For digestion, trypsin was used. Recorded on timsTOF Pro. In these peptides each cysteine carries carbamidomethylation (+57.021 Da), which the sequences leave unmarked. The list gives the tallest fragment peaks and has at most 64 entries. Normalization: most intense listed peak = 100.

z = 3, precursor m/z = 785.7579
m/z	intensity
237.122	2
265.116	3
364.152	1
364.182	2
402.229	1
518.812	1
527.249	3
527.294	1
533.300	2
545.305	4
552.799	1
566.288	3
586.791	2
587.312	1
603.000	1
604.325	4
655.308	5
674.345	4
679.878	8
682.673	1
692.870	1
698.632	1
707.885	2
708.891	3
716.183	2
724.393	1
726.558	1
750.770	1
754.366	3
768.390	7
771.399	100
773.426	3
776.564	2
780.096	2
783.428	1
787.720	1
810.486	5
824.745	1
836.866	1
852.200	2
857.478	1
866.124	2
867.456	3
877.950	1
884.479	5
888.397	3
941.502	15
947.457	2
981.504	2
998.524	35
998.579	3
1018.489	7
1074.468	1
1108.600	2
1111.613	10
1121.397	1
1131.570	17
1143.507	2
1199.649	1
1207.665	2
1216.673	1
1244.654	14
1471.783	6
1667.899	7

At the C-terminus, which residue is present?
Arginine (R)

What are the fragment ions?
237.12 [a2], 265.12 [b2], 364.15 [int YEA], 364.18 [b3], 527.25 [b4], 527.29 [y5-H2O], 545.31 [y5], 566.29 [b9 2+], 674.35 [y6], 707.89 [b12 2+], 754.37 [y7-NH3], 771.40 [y7], 867.46 [y8-NH3], 884.48 [y8], 941.50 [y9], 947.46 [b7], 981.50 [y10-NH3], 998.52 [y10], 1018.49 [b8], 1111.61 [y11], 1131.57 [b9], 1207.67 [y12-NH3], 1244.65 [b10], 1471.78 [b13]

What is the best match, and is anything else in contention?
TYVYKYEALLLGGLPEEGLAR
Assignment confidence: high

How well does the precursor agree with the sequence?
Referenced to the computed m/z of 785.7580, the error is -0.1 ppm.

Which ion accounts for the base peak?
That peak, m/z 771.399, is y7: the last 7 residues (PEEGLAR), charge 1+.